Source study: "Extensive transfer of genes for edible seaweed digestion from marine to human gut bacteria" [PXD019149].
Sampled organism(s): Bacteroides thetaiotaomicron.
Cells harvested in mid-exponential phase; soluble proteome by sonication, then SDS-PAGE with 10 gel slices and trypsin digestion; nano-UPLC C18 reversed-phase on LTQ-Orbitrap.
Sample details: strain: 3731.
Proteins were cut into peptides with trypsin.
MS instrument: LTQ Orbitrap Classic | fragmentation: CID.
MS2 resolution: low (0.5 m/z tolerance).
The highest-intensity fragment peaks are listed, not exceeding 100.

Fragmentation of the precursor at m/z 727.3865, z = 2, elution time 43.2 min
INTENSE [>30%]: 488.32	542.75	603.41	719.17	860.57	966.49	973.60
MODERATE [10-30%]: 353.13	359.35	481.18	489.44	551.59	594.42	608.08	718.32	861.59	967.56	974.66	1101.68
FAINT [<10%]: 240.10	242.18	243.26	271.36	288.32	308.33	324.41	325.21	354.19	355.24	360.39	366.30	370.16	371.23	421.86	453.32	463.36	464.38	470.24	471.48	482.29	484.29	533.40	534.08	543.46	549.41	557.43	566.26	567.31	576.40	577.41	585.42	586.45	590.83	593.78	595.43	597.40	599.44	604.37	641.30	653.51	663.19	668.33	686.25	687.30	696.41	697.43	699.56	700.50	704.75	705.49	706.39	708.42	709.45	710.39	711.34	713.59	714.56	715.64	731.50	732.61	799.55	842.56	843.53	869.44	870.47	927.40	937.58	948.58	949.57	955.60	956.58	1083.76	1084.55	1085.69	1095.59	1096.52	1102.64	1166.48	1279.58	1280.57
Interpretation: [Gln->pyro-Glu]-QQIQIEKDEAIR
Match probability: 99%
Alternative assignments: n/a
Modified residues: cyclisation to pyroglutamate on the N-terminus
Calculated mass: 1452.7573 Da
Error: +0.8 ppm
Cleavages seen: 10 of 11
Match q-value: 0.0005
Order not shown by the fragments: Q1-Q2
Fragment ions:
m/z 240.10: b2
m/z 288.32: y2
m/z 325.21: a3
m/z 353.13: b3
m/z 354.19: b3 isotope
m/z 359.35: y3
m/z 360.39: y3 isotope
m/z 464.38: b4-NH3
m/z 470.24: y4-H2O
m/z 481.18: b4
m/z 482.29: b4 isotope
m/z 488.32: y4
m/z 489.44: y4 isotope
m/z 551.59: y9²⁺
m/z 594.42: b5
m/z 595.43: b5 isotope
m/z 603.41: y5
m/z 604.37: y5 isotope
m/z 608.08: y10²⁺
m/z 706.39: b6-NH3
m/z 713.59: y6-H2O
m/z 718.32: prec-H2O²⁺
m/z 731.50: y6
m/z 732.61: y6 isotope
m/z 842.56: y7-H2O
m/z 860.57: y7
m/z 861.59: y7 isotope
m/z 949.57: b8-NH3
m/z 955.60: y8-H2O
m/z 956.58: y8-NH3
m/z 966.49: b8
m/z 967.56: b8 isotope
m/z 973.60: y8
m/z 974.66: y8 isotope
m/z 1083.76: y9-H2O
m/z 1084.55: y9-NH3
m/z 1085.69: y9-NH3 isotope
m/z 1095.59: b9
m/z 1096.52: b9 isotope
m/z 1101.68: y9
m/z 1102.64: y9 isotope
m/z 1279.58: b11
m/z 1280.57: b11 isotope